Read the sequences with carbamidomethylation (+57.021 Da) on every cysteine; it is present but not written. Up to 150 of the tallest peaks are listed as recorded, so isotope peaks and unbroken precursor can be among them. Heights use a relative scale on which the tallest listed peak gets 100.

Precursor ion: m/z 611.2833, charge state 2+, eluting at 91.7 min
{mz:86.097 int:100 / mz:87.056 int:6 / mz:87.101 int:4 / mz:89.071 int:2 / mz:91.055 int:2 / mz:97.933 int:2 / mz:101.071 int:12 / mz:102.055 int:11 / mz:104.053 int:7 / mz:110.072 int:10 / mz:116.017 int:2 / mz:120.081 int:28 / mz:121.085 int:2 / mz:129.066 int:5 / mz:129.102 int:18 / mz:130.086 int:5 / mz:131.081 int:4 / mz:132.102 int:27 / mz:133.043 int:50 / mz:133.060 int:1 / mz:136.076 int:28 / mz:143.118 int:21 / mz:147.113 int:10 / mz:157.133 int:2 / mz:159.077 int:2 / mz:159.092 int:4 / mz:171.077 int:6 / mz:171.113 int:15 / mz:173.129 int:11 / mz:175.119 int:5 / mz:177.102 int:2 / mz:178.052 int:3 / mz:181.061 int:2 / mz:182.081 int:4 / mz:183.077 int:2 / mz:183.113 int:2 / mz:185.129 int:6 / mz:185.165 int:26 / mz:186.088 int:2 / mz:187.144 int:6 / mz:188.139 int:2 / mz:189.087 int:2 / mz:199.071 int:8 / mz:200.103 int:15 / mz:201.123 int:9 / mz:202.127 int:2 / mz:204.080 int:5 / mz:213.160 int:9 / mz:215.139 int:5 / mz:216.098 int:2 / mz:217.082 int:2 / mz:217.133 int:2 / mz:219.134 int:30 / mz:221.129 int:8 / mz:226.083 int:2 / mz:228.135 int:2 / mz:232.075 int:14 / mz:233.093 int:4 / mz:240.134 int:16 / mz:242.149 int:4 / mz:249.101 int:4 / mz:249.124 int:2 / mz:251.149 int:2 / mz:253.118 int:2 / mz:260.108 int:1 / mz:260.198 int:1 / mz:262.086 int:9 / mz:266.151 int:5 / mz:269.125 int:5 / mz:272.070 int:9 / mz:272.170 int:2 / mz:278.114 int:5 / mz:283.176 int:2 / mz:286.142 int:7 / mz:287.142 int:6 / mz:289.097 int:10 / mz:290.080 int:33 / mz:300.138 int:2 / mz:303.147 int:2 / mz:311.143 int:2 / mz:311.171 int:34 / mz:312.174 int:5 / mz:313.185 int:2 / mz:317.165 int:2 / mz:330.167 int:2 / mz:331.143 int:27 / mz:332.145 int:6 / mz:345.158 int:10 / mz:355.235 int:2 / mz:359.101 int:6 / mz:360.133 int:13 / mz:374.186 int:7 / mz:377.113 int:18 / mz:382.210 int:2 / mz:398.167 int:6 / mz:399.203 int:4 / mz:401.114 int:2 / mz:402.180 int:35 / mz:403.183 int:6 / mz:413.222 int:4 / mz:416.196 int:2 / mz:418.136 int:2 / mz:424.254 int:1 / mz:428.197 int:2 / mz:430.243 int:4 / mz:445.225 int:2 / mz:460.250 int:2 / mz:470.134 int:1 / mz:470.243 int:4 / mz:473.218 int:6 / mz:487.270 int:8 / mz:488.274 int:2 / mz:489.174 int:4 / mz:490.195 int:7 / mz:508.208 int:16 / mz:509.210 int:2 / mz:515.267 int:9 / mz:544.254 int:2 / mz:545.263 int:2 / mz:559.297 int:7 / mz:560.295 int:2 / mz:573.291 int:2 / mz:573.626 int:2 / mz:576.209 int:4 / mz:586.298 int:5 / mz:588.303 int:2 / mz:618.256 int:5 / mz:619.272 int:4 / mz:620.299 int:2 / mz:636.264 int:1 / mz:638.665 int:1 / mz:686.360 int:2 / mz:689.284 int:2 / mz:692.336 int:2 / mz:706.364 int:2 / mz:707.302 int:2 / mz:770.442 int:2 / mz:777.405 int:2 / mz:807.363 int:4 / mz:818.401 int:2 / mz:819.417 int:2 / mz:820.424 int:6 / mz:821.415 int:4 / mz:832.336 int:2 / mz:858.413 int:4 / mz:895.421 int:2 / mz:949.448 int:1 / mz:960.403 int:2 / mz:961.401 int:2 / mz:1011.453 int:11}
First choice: GLCAIAQCESL
Assignment confidence: near certain, 99%
Modifications: only the fixed ones | Matched intensity: 45% | Bonds covered: 8 of 10 | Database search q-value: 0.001 | From protein: 40S ribosomal protein S3 (NEMVEDRAFT_v1g158071, A7RFX1) | Residues: 95-105 | Organism: Nematostella vectensis | Peptide ends: one end was not made by the enzyme
Identified fragments: 86.097 (L/I immonium) | 87.101 (L/I immonium M+1) | 101.071 (Q immonium) | 102.055 (E immonium) | 132.102 (y1) | 133.043 (C(cam) immonium) | 143.118 (a2) | 171.113 (b2) | 201.123 (y2-H2O) | 202.127 (y2-H2O M+1) | 219.134 (y2) | 303.147 (a3) | 313.185 (int(IAQ)) | 330.167 (y3-H2O) | 331.143 (b3) | 332.145 (b3 M+1) | 345.158 (int(LCA)) | 359.101 (int(CES-H2O)) | 360.133 (int(AQC)) | 374.186 (a4) | 377.113 (int(CES)) | 402.180 (b4) | 403.183 (b4 M+1) | 416.196 (int(CAIA)) | 418.136 (int(QCE)) | 473.218 (int(IAQC)) | 487.270 (a5) | 488.274 (a5 M+1) | 489.174 (int(AQCE)) | 490.195 (y4-H2O) | 508.208 (y4) | 509.210 (y4 M+1) | 515.267 (b5) | 586.298 (b6) | 618.256 (y5-H2O) | 636.264 (y5) | 707.302 (y6)

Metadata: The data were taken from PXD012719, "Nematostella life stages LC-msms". Origin (species): Nematostella vectensis. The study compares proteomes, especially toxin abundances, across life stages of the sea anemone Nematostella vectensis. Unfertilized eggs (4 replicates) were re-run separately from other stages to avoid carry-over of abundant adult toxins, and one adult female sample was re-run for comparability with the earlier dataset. The protein sample was treated with trypsin for digestion. Instrument: Q Exactive, HCD.